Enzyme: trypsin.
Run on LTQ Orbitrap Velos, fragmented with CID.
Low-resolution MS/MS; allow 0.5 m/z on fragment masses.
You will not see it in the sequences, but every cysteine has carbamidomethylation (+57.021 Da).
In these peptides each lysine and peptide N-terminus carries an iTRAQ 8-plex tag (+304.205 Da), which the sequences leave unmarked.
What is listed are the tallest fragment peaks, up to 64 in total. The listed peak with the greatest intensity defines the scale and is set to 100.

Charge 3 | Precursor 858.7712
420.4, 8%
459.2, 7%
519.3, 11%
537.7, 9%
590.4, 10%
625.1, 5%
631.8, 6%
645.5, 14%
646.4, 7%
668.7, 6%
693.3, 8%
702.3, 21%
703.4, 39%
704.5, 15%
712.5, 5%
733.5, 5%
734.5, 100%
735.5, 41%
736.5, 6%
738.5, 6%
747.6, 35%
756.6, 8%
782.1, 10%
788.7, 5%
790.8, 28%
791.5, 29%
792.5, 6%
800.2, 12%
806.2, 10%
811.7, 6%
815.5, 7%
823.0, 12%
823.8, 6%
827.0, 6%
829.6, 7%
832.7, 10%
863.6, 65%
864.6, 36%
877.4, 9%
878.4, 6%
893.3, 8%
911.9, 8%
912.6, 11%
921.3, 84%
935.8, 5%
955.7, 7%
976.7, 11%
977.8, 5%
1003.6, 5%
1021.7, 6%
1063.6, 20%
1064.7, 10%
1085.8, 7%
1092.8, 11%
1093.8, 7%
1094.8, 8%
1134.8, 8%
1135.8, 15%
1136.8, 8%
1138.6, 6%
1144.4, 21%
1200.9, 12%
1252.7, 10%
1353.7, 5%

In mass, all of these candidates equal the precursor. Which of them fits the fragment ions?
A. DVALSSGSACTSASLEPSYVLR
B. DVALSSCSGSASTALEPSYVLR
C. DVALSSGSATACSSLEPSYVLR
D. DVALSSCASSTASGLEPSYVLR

A.

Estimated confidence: high
Identified fragments: 734.5: y6 | 863.6: y7 +E | 976.7: y8 +L | 1063.6: y9 +S | 1134.8: y10 +A | 893.3: y17^2 | 420.4: b1 +D | 519.3: b2 +V | 590.4: b3 +A | 703.4: b4 +L | 877.4: b6 +SS | 1021.7: b8 +GS | 1092.8: b9 +A | 1252.7: b10 +C | 1353.7: b11 +T | 756.6: b13^2 +SA | 800.2: b14^2 +S | 921.3: b16^2 +LE | 1094.8: b19^2 +PSY | 1144.4: b20^2 +V | 1200.9: b21^2 +L | 1003.6: b8-18 | 747.6: b13-18^2 | 1085.8: b19-18^2 | 704.5: b4 isotope | 735.5: y6 isotope | 864.6: y7 isotope | 878.4: b6 isotope | 977.8: y8 isotope | 1064.7: y9 isotope | 1093.8: b9 isotope